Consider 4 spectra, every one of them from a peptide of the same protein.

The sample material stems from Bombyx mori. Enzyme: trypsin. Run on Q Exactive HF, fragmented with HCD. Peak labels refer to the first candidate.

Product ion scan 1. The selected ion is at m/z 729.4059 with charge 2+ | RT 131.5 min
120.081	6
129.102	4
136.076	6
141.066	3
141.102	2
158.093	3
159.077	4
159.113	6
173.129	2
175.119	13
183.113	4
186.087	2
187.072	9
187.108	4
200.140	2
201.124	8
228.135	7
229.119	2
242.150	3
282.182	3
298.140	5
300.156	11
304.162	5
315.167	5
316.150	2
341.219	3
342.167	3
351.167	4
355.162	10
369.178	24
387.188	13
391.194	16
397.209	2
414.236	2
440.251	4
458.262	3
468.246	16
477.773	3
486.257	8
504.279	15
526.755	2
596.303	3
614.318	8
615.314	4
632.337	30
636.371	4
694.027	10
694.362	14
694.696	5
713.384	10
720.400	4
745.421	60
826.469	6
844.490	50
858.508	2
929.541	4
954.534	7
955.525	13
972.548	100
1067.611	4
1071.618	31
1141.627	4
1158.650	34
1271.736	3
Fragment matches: {"y1": 175.119, "y2": 304.162, "y3": 391.194, "y4": 504.279, "y5": 632.337, "y6": 745.421, "y7": 844.490, "y8": 972.548, "y9": 1071.618, "y10": 1158.650, "y11": 1271.736, "y11 2+": 636.371, "b2": 187.072, "b3": 300.156, "b4": 387.188, "b5": 486.257, "b6": 614.318, "b7": 713.384, "b8": 826.469, "b9": 954.534, "b10": 1067.611, "y1-NH3": 158.093, "y5-NH3": 615.314, "y7-NH3 2+": 414.236, "y8-NH3": 955.525, "y8-H2O 2+": 477.773, "y10-NH3": 1141.627, "b4-H2O": 369.178, "b5-H2O": 468.246, "b6-H2O": 596.303, "a2": 159.077, "a5": 458.262, "precursor-H2O 2+": 720.400, "int. SV-CO": 159.113, "int. LS-CO": 173.129, "int. LS-H2O": 183.113, "int. SV": 187.108, "int. VQ-CO": 200.140, "int. LS": 201.124, "int. VQ": 228.135, "int. DL": 229.119, "int. IQ": 242.150, "int. DLS-H2O": 298.140, "int. SVQ": 315.167, "int. DLS": 316.150, "int. QVI": 341.219}
Candidate peptides:
1. ADLSVQVIQLSER [99%]

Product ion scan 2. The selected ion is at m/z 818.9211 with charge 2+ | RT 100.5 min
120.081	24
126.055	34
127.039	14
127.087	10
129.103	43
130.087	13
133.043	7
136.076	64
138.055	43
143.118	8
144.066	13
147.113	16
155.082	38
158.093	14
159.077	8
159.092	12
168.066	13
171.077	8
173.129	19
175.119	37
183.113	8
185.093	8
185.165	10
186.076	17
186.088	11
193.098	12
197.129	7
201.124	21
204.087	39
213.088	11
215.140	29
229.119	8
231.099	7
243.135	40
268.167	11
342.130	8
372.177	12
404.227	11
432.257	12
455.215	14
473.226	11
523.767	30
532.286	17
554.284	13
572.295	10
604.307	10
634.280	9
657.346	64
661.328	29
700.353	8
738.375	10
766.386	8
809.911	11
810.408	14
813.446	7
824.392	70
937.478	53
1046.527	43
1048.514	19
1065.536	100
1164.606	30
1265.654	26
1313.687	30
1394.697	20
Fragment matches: {"y1": 175.119, "y3": 404.227, "y4": 532.286, "y5": 661.328, "y6": 824.392, "y7": 937.478, "y8": 1065.536, "y9": 1164.606, "y10": 1265.654, "y11": 1394.697, "b2": 243.135, "b3": 372.177, "b4": 473.226, "b5": 572.295, "b6": 700.353, "y1-NH3": 158.093, "y8-NH3": 1048.514, "b4-H2O": 455.215, "b5-H2O": 554.284, "a2": 215.140, "precursor-H2O 2+": 809.911, "precursor-NH3 2+": 810.408, "int. TV-CO": 173.129, "int. TV-H2O": 183.113, "int. TV": 201.124, "int. ET-H2O": 213.088, "int. ET": 231.099, "imm Y": 136.076}
Candidate peptides:
1. LEETVQLYEQTQR [99%]

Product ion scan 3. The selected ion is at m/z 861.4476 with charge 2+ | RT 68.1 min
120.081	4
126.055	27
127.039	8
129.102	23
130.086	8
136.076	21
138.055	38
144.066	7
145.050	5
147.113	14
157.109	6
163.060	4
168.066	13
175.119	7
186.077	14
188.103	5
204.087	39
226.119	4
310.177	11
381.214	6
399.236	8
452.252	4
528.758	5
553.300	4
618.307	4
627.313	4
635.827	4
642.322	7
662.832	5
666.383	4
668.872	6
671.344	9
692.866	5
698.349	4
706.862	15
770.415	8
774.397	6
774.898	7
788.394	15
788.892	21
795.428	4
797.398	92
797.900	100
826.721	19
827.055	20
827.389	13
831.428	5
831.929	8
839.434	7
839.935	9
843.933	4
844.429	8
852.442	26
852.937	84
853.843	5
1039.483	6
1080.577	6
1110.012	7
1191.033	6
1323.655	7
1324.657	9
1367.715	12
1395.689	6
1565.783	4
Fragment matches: {"y1": 147.113, "y2": 310.177, "y3": 381.214, "y4": 452.252, "y5": 553.300, "y6": 666.383, "y7": 795.428, "y9": 1080.577, "y11": 1323.655, "y13": 1565.783, "b3": 399.236, "b5": 642.322, "b8 2+": 528.758, "b10 2+": 635.827, "b11 2+": 671.344, "b12 2+": 706.862, "b13 2+": 788.394, "y1-H2O": 129.102, "y1-NH3": 130.086, "y13-H2O 2+": 774.397, "b8-NH3": 1039.483, "b10-NH3 2+": 627.313, "b11-NH3": 1324.657, "b11-NH3 2+": 662.832, "b12-NH3": 1395.689, "b12-NH3 2+": 698.349, "precursor-H2O 2+": 852.442, "precursor-NH3 2+": 852.937, "imm Y": 136.076, "y13-H2O 2+ isotope": 774.898, "b13 2+ isotope": 788.892}
Candidate peptides:
1. RLENEREELTAAYK [99%]

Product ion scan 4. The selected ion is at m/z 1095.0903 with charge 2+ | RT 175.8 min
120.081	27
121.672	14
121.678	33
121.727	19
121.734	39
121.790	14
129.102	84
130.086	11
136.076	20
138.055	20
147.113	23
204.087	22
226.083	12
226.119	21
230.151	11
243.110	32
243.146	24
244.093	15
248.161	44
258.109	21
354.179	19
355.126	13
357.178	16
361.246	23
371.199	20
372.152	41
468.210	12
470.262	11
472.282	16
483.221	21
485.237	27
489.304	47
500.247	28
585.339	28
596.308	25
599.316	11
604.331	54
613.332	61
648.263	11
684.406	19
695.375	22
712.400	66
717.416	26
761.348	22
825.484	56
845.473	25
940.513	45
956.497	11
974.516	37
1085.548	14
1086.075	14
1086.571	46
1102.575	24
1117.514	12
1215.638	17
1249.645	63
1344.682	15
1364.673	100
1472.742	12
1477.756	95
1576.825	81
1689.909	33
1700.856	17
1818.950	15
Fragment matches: {"y1": 147.113, "y2": 248.161, "y3": 361.246, "y4": 489.304, "y5": 604.331, "y6": 717.416, "y7": 845.473, "y8": 974.516, "y9": 1102.575, "y10": 1249.645, "y11": 1364.673, "y12": 1477.756, "y13": 1576.825, "y14": 1689.909, "y15": 1818.950, "b2": 243.146, "b4": 500.247, "b5": 613.332, "b6": 712.400, "b7": 825.484, "b8": 940.513, "b10": 1215.638, "b11": 1344.682, "b12": 1472.742, "b14": 1700.856, "y1-H2O": 129.102, "y1-NH3": 130.086, "y2-H2O": 230.151, "y4-NH3": 472.282, "y9-NH3": 1085.548, "b2-NH3": 226.119, "b3-NH3": 354.179, "b4-NH3": 483.221, "b5-NH3": 596.308, "b6-NH3": 695.375, "b10-H2O 2+": 599.316, "a5": 585.339, "a6": 684.406, "precursor-H2O 2+": 1086.075, "precursor-NH3 2+": 1086.571, "int. NQ": 243.110, "int. DQ": 244.093, "int. QE": 258.109, "int. QID": 357.178, "int. NQE": 372.152, "int. QEIV": 470.262, "int. NQEI": 485.237, "imm F": 120.081}
Candidate peptides:
1. KNQEIVIDFQEQIDQLTK [99%]

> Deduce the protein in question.
Paramyosin (100174848, B3VTP0).

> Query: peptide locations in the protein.
ADLSVQVIQLSER (62-74), KNQEIVIDFQEQIDQLTK (120-137), LEETVQLYEQTQR (385-397), RLENEREELTAAYK (457-470).

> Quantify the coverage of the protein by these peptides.
Coverage by residue: 58 of 878 (7%).